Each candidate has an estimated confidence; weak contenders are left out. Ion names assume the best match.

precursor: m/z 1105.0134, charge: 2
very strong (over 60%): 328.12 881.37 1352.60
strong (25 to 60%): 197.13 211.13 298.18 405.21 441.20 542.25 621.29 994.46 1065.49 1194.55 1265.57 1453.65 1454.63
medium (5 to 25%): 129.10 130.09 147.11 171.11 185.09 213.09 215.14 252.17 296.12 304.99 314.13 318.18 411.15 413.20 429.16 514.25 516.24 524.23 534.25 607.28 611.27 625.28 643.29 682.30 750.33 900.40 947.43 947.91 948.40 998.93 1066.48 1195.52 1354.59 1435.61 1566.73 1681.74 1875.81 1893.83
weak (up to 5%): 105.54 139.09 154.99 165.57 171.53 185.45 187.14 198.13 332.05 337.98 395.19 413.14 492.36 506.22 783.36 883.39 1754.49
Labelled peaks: y1 +K (147.11); y3 +GN (318.18); y4 +S (405.21); y5 +E (534.25); y6 +S (621.29); y7 +E (750.33); y8 +M (881.37); y9 +I (994.46); y10 +A (1065.49); y11 +E (1194.55); y12 +A (1265.57); y13 +S (1352.60); y14 +T (1453.65); y15 +L (1566.73); y16 +D (1681.74); y18 +PD (1893.83); y18^2 (947.43); b2 +LT (215.14); b6 (643.29); y1-H2O (129.10); y1-NH3 (130.09); y5-H2O (516.24); y10-H2O^2 (524.23); y14-H2O (1435.61); y18-H2O (1875.81); b2-H2O (197.13); b3-H2O (298.18); b6-H2O (625.28); a2 (187.14); internal PD-CO (185.09); internal PD (213.09); internal TPD-H2O (296.12); internal TPD (314.13); internal PDD (328.12); internal TPDD (429.16); internal PDDL (441.20); internal PDDLT (542.25)
Top candidate: LTTPDDLTSAEAIMESESGNK
Conf.: 99%
Mods: none
Monoisotopic mass: 2208.0104 Da
Mass error: +0.8 ppm
Cleavages seen: 17 of 20
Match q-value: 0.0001
Source protein: 2-C-methyl-D-erythritol 4-phosphate cytidylyltransferase (ispD, Q06755)
Organism: Bacillus subtilis
Observed mass: 2208.012 Da
Residues whose order the peaks leave open: L1-T2, P4-D5, G19-N20

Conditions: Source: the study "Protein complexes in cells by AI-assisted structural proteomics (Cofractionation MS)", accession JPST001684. The material is from Bacillus subtilis subsp. subtilis str. 168. The digest was prepared with trypsin. What were the spectra measured on? Q Exactive.